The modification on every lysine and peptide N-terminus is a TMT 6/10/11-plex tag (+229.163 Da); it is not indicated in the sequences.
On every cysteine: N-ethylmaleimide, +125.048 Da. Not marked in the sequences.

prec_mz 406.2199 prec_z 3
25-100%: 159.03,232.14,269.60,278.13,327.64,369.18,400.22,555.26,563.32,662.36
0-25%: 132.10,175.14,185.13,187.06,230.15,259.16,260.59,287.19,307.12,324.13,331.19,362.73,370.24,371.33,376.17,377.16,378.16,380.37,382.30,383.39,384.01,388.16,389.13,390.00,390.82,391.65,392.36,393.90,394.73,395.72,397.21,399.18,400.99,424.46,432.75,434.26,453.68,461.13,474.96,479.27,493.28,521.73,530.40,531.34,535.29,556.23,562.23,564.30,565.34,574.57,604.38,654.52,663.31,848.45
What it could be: {"FGEVWHGR": 0.99}
Calculated monoisotopic mass: 1215.6352 Da | Precursor mass error: +2.2 ppm | Cleavages seen: 7 of 7 | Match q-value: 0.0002 | Organism: Mus musculus
Peak assignments: 159.03: immonium W; 175.14: y(1)+; 185.13: y(3)++; 232.14: y(2)+; 278.13: y(4)++; 327.64: y(5)++; 369.18: y(3)+; 370.24: y(3)+ isotope; 377.16: b(1)+; 383.39: y(6)-H2O++; 392.36: y(6)++; 400.22: precursor-H2O+++; 434.26: b(2)+; 493.28: b(6)++; 521.73: b(7)++; 535.29: a(3)+; 555.26: y(4)+; 556.23: y(4)+ isotope; 563.32: b(3)+; 564.30: b(3)+ isotope; 662.36: b(4)+; 663.31: b(4)+ isotope; 848.45: b(5)+

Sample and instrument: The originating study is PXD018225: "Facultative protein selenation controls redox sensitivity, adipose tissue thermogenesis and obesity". This sample is of Mus musculus origin. Proteolysis: trypsin. Setup: LTQ Orbitrap Velos, CID. Expect fragment mass errors of up to 0.5 m/z.